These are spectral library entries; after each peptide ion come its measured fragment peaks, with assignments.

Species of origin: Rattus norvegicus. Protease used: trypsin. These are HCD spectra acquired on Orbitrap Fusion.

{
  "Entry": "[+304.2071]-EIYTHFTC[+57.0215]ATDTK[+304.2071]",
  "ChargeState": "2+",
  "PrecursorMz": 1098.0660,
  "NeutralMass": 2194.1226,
  "peak_list": {"173.50": 30, "179.17": 8, "230.17": 26, "233.18": 19, "305.21": [40, "whole tag"], "323.22": 13, "388.29": 11, "404.28": 10, "406.26": [16, "a1"], "434.26": [100, "b1"], "451.32": [53, "y1"], "519.35": [10, "a2"], "522.36": 8, "547.34": [69, "b2"], "552.37": [62, "y2"], "667.39": [12, "y3"], "682.41": [13, "a3"], "686.42": 31, "702.41": 16, "710.40": [43, "b3"], "716.41": 19, "768.44": [19, "y4"], "772.95": 14, "783.46": [8, "a4"], "793.44": [14, "b4-H2O"], "811.45": [41, "b4"], "829.97": 27, "839.48": [12, "y5"], "864.50": 21, "920.52": [21, "a5"], "930.50": [11, "b5-H2O"], "948.51": [43, "b5"], "999.51": [18, "y6"], "1067.58": [11, "a6"], "1089.06": [12, "prec-H2O^2"], "1095.58": [18, "b6"], "1100.55": [28, "y7"], "1247.62": [19, "y8"], "1371.83": 65, "1384.68": [11, "y9"]}
}
Confidence: high, 99%